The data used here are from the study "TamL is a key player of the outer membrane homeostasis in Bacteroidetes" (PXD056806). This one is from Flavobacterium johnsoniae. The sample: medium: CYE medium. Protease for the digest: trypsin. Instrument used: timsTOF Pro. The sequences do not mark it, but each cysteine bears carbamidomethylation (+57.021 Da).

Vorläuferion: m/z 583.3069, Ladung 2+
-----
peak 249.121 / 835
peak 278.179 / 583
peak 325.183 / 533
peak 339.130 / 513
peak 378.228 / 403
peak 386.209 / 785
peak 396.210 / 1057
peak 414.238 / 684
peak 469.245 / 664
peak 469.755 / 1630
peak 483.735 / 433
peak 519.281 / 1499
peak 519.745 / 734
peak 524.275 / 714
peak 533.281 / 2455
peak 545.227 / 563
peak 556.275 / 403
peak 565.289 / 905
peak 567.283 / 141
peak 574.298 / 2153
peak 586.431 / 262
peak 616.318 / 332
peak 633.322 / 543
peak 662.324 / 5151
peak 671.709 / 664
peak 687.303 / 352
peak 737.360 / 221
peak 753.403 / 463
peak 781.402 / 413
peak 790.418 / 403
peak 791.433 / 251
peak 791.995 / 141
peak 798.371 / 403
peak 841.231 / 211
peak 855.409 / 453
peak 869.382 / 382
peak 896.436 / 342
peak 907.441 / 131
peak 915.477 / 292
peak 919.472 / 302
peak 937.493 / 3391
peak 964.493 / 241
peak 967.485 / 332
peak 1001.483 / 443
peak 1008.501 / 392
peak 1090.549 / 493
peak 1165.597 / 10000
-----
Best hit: EVFKEFNPR [secure, 99%]
Modifications: none; Theoretical neutral mass: 1164.5928 Da; Error: +5.6 ppm; Explained intensity: 58%; Bonds covered: 5 of 8; Observed mass: 1164.599 Da; Residues whose order the peaks leave open: E1-V2, N7-R9
Identified fragments: 386.209 -> y3, 533.281 -> y4, 662.324 -> y5, 790.418 -> y6, 937.493 -> y7, 469.245 -> y7++, 633.322 -> b5, 919.472 -> y7-H2O, 574.298 -> precursor-H2O++, 1165.597 -> precursor